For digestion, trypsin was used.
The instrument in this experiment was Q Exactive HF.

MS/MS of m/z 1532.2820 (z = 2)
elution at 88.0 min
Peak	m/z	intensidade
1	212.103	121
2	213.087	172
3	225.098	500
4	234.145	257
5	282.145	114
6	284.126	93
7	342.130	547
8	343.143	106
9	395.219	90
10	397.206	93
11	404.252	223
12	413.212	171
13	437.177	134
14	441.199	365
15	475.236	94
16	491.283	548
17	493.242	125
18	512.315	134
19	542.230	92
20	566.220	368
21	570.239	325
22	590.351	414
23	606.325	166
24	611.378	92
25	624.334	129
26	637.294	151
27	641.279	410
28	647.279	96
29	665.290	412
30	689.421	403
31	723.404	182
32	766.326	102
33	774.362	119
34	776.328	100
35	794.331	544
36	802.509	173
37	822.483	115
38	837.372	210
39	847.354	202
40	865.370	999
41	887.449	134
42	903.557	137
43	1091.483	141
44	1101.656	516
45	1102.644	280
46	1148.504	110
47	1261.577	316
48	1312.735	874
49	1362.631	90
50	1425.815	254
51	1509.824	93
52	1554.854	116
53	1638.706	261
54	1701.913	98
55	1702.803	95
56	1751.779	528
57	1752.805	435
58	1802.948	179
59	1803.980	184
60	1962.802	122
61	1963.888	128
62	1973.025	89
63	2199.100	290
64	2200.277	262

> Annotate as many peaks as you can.
y(2) +SK = 234.15 | y(4) +GI = 404.25 | y(5) +S = 491.28 | y(6) +V = 590.35 | y(7) +V = 689.42 | y(8) +I = 802.51 | y(9) +T = 903.56 | y(11) +PT = 1101.66 | y(13) +PN = 1312.74 | y(14) +L = 1425.82 | y(15) +E = 1554.85 | y(16) +F = 1701.91 | b(2) +SH = 225.10 | b(4) +PD = 437.18 | b(5) +E = 566.22 | b(6) +V = 665.29 | b(7) +E = 794.33 | b(8) +A = 865.37 | b(10) +PE = 1091.48 | b(11) +G = 1148.50 | b(12) +I = 1261.58 | b(13) +T = 1362.63 | b(15) +FE = 1638.71 | b(16) +L = 1751.78 | b(6)-18 = 647.28 | b(7)-18 = 776.33 | b(8)-18 = 847.35 | a(6) = 637.29 | a(8) = 837.37 | int. PN = 212.10 | int. PD = 213.09 | int. PEG = 284.13 | int. PDE = 342.13 | int. VEAP = 397.21 | int. PDEV = 441.20 | int. PDEVE = 570.24 | int. PTTIVV = 611.38 | int. PNPTTI = 624.33 | int. PDEVEA = 641.28

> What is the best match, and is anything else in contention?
{"SHPDEVEAPEGITFELPNPTTIVVSGISK": "almost certain, 99%"}

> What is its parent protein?
Large ribosomal subunit protein uL6 (rplF, Q97SU7), residues 110 to 138.

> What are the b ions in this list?
b2, b4, b5, b6, b7, b8, b10, b11, b12, b13, b15 and b16.

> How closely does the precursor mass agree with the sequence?
The error is +1.5 ppm relative to the theoretical m/z of 1532.2797.

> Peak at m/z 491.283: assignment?
m/z 491.283: y(5), the last 5 residues (SGISK), charge 1+.